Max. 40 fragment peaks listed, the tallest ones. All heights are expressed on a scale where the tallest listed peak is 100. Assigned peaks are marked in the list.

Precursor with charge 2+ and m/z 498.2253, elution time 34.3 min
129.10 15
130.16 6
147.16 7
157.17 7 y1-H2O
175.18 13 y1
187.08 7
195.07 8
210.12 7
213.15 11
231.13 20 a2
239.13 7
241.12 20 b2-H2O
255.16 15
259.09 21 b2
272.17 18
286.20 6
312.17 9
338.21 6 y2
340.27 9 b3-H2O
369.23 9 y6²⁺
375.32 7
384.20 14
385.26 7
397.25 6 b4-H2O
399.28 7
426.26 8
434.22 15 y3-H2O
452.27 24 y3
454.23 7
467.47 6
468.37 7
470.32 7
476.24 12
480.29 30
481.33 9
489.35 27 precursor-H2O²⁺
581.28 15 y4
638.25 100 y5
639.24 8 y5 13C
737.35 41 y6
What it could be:
1. EEVGENYR (near certain, 99%)
Calculated mass: 994.4356 Da; Matched intensity: 59%; Species: Salmonella phage; Observed mass: 994.436 Da

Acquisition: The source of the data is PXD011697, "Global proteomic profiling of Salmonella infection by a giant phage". The sample was obtained from Salmonella phage SPN3US. Sample conditions: material: cells; medium: M9CA medium with glucose. Proteolysis: trypsin. The instrument in this experiment was Orbitrap Fusion Lumos. Fragment m/z values are accurate only to about 0.5.